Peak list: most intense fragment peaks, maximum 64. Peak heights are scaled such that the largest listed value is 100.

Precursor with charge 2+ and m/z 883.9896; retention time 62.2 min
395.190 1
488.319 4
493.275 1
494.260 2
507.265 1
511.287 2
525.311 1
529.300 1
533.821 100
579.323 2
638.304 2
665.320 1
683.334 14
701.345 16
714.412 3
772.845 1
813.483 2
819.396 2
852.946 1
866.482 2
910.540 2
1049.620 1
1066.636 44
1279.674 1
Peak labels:
y4: 488.319
y6: 714.412
y7: 813.483
y9: 1066.636
y9 2+: 533.821
b5: 529.300
b7: 701.345
b12: 1279.674
y9-NH3 2+: 525.311
b5-H2O: 511.287
b7-H2O: 683.334
int. PRVPE: 579.323
Possible identities: {"QTVTVGDPRVPEVLTR": "very likely"}
Formula: C76H131N23O25
Calculated mass: 1765.9686 Da
Measured neutral mass: 1765.965 Da
Residues the ladder does not order: Q1-V5, G6-D7, P8-R9, P11-E12, V13-R16

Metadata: Recorded for this sample: organism: acid mine drainage microbial community; material: biofilm; time: time point 0; setting: laboratory bioreactor, 40 °C, aerobic. Protease for the digest: trypsin. Recorded with CID fragmentation (instrument: LTQ Orbitrap Velos).